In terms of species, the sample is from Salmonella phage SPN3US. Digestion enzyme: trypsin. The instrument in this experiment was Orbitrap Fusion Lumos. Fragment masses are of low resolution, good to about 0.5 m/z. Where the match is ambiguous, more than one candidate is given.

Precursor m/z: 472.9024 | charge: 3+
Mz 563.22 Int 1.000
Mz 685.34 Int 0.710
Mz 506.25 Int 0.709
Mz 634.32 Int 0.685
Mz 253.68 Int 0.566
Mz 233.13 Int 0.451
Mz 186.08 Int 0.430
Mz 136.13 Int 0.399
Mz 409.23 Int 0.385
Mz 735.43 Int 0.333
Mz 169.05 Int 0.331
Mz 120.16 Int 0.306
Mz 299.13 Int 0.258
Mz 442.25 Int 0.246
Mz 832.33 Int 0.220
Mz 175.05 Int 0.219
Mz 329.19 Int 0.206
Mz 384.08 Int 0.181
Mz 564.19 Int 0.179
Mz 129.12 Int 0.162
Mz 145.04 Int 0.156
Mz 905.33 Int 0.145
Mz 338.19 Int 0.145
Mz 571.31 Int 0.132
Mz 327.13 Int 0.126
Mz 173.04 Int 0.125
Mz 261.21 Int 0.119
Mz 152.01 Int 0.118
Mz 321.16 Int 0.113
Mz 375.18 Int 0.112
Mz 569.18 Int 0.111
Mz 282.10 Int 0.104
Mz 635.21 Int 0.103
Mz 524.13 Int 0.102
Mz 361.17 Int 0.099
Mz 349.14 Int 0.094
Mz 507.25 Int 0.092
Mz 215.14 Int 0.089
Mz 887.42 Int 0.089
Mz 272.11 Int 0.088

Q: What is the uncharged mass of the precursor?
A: 1415.685 Da. Working: subtract the proton mass 1.00728 from the m/z, then multiply by 3.

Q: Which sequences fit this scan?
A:
1. GQYYGITAGPAYR (99%)

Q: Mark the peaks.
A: Imm-Y (136.13), b2-NH3 (169.05), y1 (175.05), b2 (186.08), y4++ (253.68), y5++ (282.10), a3 or y2-NH3 (321.16), y2 (338.19), b3 (349.14), y3 (409.23), y4 (506.25), y4 iso1 (507.25), y5 (563.22), y5 iso1 (564.19), b5 (569.18), y6 (634.32), y6 iso1 (635.21), y7 (735.43), y9-H2O (887.42), y9 (905.33)